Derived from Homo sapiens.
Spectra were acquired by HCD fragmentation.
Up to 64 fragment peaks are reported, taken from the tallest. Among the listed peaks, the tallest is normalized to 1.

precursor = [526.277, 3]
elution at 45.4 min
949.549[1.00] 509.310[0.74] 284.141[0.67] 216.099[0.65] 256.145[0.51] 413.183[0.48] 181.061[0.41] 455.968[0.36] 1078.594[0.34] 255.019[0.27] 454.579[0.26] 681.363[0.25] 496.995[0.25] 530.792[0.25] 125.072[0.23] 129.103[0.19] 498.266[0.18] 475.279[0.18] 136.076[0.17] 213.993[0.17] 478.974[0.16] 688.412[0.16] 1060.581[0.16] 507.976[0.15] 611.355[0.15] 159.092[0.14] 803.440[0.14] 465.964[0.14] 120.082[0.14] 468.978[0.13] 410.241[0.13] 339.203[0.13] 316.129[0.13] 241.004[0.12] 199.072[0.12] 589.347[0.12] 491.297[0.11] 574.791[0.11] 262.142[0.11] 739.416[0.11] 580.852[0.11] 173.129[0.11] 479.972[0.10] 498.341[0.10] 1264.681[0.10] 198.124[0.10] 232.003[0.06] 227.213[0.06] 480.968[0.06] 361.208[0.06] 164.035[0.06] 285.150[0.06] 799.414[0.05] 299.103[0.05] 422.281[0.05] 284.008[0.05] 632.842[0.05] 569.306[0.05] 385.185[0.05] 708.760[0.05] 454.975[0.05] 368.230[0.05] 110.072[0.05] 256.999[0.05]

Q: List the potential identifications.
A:
  SQPWEPLQLHVDK, high

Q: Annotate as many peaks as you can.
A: 110.07 H immonium, 129.10 y1-18, 159.09 W immonium, 199.07 b2-17, 216.10 b2, 262.14 y2, 285.15 a3, 339.20 internal PLQ, 361.21 y3, 413.18 internal PWE, 454.58 y11^3, 475.28 y8^2, 498.27 y4, 530.79 y9-18^2, 589.35 internal PLQLH, 611.36 y5, 632.84 y10^2, 681.36 y11^2, 688.41 internal PLQLHV, 739.42 y6, 949.55 y8, 1060.58 y9-18, 1078.59 y9, 1264.68 y10